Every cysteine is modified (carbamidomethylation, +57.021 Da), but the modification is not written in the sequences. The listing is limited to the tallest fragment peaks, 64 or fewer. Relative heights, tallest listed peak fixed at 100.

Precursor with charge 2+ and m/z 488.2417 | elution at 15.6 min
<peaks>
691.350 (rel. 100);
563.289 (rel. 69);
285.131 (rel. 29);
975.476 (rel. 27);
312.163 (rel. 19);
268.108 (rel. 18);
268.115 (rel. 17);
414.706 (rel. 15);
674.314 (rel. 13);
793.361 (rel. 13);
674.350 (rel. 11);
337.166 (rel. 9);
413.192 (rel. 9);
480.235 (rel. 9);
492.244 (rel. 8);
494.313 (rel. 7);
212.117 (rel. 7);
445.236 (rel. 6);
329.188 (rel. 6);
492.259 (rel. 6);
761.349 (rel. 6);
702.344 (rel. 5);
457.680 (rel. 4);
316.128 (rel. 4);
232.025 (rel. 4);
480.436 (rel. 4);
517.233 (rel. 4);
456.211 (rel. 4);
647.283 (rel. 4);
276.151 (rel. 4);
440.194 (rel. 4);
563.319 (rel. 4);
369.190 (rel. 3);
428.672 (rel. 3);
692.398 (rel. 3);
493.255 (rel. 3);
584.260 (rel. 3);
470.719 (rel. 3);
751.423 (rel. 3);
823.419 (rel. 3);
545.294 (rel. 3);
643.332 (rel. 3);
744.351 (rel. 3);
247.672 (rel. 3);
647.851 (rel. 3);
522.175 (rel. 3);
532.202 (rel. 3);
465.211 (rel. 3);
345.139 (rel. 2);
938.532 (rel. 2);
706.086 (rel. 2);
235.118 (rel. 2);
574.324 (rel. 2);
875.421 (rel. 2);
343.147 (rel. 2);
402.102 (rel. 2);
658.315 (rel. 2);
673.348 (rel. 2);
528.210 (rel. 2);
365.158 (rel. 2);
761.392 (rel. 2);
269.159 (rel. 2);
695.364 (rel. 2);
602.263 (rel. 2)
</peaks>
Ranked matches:
  FHQAYPGR, probability 99%
Bonds covered: 6 of 7; Protein match: Uncharacterized isomerase CC_3221 (CC_3221, Q9A3I3); Residues: 234-241; Protein's organism: Caulobacter vibrioides; Order not fixed by the main ion series: G7-R8
Assignments:
- 285.131: b2+
- 312.163: y3-NH3+
- 329.188: y3+
- 413.192: b3+
- 414.706: y7++
- 492.259: y4+
- 563.289: y5+
- 647.283: b5+
- 674.314: y6-NH3+
- 691.350: y6+
- 744.351: b6+
- 975.476: precursor+

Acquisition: Source organism: Caulobacter vibrioides NA1000. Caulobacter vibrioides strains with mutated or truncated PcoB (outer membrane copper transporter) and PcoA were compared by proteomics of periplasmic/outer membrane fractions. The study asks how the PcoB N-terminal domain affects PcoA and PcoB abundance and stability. Periplasmic/OM extraction with Zwittergent, FASP digestion with trypsin or trypsin/Glu-C, nanoElute C18 column, timsTOF Pro PASEF, Mascot search. Conditions of this sample: strain: NA1000; medium: PYE. Proteins were digested with trypsin. The instrument was timsTOF Pro.